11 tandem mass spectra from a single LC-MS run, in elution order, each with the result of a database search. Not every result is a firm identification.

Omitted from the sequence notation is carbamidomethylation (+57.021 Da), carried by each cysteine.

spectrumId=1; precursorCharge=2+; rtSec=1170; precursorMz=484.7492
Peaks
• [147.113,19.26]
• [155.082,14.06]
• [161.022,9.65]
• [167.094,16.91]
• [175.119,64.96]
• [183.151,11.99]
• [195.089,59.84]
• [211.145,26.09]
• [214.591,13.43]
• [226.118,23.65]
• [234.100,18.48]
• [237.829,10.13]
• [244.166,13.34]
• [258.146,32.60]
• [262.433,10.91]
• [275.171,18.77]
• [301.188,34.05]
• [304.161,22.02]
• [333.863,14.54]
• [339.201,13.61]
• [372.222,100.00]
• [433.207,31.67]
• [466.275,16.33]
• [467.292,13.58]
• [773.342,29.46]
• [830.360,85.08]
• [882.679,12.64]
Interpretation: no peptide assigned
Precursor neutral mass: 967.484 Da

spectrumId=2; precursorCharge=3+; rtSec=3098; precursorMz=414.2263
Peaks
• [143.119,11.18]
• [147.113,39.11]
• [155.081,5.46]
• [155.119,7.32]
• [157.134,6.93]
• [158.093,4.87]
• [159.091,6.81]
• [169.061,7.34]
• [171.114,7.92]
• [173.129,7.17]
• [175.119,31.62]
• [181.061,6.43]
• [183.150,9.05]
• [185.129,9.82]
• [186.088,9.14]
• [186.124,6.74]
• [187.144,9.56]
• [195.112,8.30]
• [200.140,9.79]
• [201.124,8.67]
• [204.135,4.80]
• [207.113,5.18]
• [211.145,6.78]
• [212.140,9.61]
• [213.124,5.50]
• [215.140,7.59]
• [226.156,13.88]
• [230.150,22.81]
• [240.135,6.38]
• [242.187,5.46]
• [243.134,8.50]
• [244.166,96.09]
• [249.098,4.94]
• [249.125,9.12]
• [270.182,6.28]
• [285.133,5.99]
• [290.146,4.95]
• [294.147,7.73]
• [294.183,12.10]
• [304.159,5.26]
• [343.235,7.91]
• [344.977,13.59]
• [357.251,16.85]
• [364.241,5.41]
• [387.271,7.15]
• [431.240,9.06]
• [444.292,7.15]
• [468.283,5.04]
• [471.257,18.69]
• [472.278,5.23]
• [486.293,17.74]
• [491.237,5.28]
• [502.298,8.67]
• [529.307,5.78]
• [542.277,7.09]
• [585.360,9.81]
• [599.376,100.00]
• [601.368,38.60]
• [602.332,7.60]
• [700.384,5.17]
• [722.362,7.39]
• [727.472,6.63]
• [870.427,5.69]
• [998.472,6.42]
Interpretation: no confident match
Precursor neutral mass: 1239.657 Da

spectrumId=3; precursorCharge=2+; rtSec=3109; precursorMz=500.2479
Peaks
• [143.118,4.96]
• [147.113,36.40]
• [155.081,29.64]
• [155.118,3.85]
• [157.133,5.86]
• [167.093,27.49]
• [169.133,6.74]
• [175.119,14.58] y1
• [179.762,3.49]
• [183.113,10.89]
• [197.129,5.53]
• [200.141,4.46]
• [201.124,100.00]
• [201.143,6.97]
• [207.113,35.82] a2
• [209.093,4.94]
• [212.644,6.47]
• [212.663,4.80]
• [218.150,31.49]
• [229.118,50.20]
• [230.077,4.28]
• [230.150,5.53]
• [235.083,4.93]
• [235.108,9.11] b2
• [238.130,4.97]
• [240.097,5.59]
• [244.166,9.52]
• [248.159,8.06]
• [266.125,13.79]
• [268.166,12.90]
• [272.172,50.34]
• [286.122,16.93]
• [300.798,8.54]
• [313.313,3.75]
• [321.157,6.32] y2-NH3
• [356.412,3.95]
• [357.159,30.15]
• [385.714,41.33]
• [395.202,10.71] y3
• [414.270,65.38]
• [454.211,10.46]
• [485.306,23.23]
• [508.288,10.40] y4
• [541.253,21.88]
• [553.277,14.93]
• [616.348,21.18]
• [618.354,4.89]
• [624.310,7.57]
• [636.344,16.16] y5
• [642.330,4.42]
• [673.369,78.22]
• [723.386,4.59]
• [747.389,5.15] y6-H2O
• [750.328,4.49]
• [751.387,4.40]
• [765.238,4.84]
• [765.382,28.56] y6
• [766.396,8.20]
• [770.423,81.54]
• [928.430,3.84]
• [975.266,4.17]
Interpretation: AYEQLGYR (leaning, 80%)
Precursor neutral mass: 998.481 Da

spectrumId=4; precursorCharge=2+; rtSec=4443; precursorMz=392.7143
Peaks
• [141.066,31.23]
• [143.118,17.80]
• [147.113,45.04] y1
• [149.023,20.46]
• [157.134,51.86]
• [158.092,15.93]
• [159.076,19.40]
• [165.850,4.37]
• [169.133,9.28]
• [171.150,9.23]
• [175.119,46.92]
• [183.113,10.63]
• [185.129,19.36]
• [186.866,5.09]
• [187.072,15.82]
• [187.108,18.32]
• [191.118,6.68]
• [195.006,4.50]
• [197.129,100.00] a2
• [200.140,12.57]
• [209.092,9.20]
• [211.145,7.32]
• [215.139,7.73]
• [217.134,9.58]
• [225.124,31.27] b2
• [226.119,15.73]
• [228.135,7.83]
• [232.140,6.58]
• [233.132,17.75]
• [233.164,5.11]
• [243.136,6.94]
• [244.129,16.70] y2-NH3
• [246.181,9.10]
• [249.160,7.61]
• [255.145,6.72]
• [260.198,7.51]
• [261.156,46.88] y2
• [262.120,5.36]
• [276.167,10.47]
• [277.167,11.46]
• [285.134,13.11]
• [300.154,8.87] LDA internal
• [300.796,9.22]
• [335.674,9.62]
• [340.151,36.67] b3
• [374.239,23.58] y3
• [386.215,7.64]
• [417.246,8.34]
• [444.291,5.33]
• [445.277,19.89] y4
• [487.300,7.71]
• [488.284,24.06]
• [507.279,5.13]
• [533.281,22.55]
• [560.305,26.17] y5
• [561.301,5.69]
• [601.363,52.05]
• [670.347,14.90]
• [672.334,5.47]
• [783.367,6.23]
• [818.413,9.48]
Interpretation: (pyro)-QLDALNK (leaning, 75%)
Precursor neutral mass: 783.414 Da

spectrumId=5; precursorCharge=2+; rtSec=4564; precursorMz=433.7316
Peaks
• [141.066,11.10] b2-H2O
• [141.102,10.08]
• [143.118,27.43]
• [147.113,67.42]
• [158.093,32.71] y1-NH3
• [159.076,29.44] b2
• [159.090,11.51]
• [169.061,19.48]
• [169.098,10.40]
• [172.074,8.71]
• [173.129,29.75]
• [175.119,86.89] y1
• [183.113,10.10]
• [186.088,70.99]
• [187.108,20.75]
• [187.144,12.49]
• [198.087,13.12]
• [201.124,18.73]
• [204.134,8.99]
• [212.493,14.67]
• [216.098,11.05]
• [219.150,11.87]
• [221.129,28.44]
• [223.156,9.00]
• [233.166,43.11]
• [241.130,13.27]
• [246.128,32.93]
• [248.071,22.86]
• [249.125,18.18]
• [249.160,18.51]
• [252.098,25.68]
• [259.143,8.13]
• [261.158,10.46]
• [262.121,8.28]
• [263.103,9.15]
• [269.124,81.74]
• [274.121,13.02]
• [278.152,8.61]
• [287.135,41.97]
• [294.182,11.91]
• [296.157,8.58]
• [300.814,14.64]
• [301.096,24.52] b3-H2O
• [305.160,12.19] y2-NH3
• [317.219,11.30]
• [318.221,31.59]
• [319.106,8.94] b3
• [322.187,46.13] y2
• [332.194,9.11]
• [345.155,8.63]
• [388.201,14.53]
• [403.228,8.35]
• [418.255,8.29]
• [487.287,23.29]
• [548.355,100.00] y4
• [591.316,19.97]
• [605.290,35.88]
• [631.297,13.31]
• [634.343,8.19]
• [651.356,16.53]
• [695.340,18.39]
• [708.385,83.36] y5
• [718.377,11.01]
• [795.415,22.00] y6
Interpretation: ASCLLFR (leaning, 75%)
Precursor neutral mass: 865.449 Da

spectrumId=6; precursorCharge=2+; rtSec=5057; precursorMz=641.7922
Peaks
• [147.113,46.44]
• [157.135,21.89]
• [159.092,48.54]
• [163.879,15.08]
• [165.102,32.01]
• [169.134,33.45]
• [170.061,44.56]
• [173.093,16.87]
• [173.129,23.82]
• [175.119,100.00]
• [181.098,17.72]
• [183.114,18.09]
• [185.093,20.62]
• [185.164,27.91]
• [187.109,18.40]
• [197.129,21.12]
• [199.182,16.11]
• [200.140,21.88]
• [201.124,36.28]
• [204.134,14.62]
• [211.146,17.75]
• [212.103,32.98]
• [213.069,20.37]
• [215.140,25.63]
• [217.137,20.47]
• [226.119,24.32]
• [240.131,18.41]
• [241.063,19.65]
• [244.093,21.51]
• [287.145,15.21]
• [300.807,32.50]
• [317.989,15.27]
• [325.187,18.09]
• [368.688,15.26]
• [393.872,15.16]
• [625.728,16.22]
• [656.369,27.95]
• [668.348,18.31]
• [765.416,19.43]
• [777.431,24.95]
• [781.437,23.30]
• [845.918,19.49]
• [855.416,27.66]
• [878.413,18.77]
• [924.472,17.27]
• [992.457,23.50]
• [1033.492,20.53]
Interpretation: no reliable match
Precursor neutral mass: 1281.570 Da

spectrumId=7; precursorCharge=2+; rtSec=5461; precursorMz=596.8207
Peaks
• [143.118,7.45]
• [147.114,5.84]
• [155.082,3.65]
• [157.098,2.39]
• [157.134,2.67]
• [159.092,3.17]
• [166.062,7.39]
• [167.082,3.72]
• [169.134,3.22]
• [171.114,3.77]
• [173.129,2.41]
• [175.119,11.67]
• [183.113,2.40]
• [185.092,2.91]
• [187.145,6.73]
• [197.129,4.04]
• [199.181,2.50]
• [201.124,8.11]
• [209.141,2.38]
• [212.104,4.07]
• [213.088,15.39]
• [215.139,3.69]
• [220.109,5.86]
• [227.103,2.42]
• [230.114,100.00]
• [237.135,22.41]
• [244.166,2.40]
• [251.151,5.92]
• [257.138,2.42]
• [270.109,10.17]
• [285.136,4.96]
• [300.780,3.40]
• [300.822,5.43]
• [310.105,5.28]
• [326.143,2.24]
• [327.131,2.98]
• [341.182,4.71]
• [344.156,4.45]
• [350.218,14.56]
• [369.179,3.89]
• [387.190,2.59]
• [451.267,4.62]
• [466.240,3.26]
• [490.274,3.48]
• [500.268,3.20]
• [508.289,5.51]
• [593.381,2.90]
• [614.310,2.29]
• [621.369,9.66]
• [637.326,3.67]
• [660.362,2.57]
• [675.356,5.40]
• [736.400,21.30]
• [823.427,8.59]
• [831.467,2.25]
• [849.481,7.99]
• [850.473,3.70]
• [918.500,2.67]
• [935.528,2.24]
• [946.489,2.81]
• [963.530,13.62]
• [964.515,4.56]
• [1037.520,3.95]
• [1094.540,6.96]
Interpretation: unknown
Precursor neutral mass: 1191.627 Da

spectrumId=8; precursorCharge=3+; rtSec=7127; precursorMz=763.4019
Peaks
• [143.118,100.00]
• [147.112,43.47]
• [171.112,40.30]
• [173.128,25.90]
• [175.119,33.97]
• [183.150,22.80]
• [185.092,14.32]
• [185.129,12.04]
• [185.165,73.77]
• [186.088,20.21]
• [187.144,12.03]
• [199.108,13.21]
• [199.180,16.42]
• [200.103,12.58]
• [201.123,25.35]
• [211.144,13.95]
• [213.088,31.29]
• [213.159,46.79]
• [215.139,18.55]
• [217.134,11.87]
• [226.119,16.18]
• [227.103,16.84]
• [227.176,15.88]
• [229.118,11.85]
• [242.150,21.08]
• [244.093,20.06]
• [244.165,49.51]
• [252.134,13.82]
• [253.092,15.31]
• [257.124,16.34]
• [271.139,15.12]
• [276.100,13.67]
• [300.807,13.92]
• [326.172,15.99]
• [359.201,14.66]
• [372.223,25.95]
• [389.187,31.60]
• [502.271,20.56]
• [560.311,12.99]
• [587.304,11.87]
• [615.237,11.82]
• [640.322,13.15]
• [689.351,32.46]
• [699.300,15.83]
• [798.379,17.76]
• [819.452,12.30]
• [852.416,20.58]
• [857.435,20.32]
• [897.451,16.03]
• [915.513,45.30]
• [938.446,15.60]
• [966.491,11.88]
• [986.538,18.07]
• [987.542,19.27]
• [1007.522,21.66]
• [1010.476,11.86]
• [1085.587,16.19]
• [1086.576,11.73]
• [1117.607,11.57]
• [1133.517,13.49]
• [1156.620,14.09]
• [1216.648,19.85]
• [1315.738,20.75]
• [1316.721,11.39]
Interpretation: no reliable match
Precursor neutral mass: 2287.184 Da

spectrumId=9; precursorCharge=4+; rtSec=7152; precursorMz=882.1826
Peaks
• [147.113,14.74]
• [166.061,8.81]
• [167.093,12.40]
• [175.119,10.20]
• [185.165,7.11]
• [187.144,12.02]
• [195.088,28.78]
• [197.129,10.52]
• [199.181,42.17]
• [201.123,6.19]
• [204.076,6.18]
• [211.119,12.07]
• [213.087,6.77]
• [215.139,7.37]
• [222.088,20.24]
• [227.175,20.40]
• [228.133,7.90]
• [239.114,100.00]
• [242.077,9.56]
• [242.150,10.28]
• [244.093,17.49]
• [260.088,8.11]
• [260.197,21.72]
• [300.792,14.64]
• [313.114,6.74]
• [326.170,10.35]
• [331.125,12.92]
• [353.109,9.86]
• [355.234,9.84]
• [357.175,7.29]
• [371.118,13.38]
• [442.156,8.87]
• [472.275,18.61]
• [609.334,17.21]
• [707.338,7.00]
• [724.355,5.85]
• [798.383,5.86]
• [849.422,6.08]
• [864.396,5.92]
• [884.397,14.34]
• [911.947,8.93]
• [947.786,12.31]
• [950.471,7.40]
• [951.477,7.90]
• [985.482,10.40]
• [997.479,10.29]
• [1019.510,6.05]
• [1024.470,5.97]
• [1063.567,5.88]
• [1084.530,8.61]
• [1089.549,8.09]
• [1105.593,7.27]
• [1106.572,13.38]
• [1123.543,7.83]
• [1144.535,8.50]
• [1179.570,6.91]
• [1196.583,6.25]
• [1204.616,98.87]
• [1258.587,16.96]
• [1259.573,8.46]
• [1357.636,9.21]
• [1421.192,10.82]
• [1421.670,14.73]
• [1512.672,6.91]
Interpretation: not identified
Precursor neutral mass: 3524.701 Da

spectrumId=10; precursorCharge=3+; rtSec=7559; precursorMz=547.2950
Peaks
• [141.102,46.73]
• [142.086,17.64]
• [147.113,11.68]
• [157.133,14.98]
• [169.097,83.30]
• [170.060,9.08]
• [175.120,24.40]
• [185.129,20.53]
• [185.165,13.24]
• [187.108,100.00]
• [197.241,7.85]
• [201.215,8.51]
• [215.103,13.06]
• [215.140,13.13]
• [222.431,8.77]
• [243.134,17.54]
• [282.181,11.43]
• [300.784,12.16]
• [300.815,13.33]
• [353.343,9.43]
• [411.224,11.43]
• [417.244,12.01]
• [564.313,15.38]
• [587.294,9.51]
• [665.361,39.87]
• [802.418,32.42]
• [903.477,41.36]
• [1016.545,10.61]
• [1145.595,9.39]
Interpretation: unassigned
Precursor neutral mass: 1638.863 Da

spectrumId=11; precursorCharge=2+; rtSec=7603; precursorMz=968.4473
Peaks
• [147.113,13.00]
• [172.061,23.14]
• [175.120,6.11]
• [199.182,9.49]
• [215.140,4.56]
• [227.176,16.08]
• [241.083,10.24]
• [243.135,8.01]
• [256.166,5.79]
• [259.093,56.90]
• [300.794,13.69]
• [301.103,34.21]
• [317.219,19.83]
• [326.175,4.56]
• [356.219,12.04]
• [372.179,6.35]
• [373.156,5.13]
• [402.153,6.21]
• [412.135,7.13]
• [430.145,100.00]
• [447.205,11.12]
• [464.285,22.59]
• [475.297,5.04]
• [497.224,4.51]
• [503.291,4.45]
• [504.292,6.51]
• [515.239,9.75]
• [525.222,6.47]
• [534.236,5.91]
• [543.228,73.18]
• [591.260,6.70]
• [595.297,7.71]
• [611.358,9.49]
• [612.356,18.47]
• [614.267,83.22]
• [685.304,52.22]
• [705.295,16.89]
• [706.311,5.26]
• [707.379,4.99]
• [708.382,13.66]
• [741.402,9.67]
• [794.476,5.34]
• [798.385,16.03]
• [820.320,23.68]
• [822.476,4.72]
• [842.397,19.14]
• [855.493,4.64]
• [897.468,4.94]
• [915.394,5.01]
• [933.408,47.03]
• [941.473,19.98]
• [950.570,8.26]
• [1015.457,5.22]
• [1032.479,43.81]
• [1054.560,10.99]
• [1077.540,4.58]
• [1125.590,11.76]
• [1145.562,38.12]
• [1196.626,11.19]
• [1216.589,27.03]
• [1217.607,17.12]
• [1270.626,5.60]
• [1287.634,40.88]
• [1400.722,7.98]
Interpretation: none found
Precursor neutral mass: 1934.880 Da

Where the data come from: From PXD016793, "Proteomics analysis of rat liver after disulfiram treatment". The sample originates from Rattus norvegicus. Sample conditions: strain: Sprague-Dawley; material: liver; treatment: none (standard diet alone); dose: 0 mg/kg body weight; medium: standard diet; time: 12 weeks. The protein sample was treated with trypsin for digestion. Instrument used: Q Exactive. Fragmentation used: HCD.